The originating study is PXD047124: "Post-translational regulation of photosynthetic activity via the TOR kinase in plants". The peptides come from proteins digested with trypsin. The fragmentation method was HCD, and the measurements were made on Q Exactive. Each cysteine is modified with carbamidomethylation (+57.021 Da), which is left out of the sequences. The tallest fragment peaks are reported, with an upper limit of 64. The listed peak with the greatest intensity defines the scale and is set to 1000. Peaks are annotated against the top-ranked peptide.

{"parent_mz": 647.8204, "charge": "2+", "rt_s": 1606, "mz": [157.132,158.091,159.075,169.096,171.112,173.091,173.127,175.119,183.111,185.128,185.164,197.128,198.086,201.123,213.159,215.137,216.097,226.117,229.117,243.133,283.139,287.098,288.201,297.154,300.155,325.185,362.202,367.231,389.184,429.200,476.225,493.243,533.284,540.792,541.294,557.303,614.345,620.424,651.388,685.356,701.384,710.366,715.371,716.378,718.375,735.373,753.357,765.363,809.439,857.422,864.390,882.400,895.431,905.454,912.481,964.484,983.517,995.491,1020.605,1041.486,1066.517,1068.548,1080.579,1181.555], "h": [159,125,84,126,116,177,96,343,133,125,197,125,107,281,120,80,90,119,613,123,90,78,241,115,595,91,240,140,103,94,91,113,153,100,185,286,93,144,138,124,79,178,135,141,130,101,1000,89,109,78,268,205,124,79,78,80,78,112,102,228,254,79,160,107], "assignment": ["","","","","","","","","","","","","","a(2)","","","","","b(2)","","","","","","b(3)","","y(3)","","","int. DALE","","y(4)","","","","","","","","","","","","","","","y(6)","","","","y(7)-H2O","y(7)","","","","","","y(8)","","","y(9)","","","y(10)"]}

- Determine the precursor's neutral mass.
  Using (m/z − 1.00728) × 2, the mass is 1293.626 Da.

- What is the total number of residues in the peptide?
  A total of 11 residues.

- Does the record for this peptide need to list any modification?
  Nope.

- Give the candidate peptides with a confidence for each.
  LDALEPYMSQK
Chance of being right: 99%

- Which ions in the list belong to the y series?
  y3, y4, y6, y7, y8, y9 and y10.

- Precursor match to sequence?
  Theoretical m/z 647.8210; mass error -1.0 ppm.